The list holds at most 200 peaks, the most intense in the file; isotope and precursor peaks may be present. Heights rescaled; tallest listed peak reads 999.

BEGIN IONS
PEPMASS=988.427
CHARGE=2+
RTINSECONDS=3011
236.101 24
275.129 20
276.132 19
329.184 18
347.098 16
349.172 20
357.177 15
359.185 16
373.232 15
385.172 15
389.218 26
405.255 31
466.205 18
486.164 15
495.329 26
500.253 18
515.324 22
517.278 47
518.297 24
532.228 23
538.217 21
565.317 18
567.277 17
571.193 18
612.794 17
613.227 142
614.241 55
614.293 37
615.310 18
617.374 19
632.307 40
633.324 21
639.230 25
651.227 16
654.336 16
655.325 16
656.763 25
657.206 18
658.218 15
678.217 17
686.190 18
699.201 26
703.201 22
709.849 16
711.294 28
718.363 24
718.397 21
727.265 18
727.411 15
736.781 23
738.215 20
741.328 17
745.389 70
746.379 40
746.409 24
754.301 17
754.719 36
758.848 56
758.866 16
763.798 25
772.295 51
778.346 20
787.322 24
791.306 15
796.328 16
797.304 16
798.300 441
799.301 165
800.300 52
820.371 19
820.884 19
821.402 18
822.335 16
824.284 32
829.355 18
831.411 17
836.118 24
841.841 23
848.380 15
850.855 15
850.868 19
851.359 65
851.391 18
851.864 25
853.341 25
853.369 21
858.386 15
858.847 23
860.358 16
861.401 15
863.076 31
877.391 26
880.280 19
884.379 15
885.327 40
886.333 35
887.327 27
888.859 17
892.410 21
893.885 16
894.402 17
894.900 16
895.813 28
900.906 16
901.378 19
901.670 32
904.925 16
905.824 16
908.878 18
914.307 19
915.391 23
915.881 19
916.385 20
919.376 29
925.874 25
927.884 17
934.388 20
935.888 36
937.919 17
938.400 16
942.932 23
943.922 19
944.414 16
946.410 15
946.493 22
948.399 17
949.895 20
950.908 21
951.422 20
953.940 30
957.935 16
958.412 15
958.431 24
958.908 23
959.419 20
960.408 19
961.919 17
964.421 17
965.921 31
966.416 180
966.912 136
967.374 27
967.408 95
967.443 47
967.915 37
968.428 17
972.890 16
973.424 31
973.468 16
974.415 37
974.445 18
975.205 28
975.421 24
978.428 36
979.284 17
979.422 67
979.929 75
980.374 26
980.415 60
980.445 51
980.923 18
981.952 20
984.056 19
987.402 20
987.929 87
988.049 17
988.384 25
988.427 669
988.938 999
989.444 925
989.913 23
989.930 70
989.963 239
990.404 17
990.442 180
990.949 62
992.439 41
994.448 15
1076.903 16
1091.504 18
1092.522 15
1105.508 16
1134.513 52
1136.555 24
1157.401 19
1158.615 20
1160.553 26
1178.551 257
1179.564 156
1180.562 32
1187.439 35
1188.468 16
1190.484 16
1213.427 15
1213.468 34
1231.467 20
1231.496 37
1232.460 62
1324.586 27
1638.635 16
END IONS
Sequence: FQIQDISVETEDNKEK + an iron(III) ion in place of three protons (+52.911 Da) (site open) (very likely, 90%)
Annotated peaks: 988.427 precursor^2+ | 798.300 b6 | 1178.551 y10 | 799.301 b6 M+1 | 1179.564 y10 M+1 | 979.929 precursor-H2O^2+ M+1 | 979.422 precursor-H2O^2+ | 800.300 b6 M+2 | 517.278 b4 | 992.439 y8 | 885.327 b7 | 886.333 b7 M+1 | 1180.562 y10 M+2 | 967.374 b8-NH3 | 389.218 b3 | 1160.553 y10-H2O | 518.297 y4 | 841.841 b14-H2O^2+ | 915.391 b15^2+ | 633.324 y5 | 850.868 b14^2+ | 500.253 b4-NH3 | 615.310 y5-H2O | 1091.504 y9 | 974.445 y8-H2O

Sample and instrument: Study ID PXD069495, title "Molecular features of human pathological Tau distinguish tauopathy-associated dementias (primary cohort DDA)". Organism of origin: Homo sapiens. Experimental condition: material: cerebral cortex; clinical group: Alzheimer disease; extract: sarkosyl-insoluble fraction. Enzyme used for proteolysis: trypsin. What were the spectra measured on? timsTOF Pro.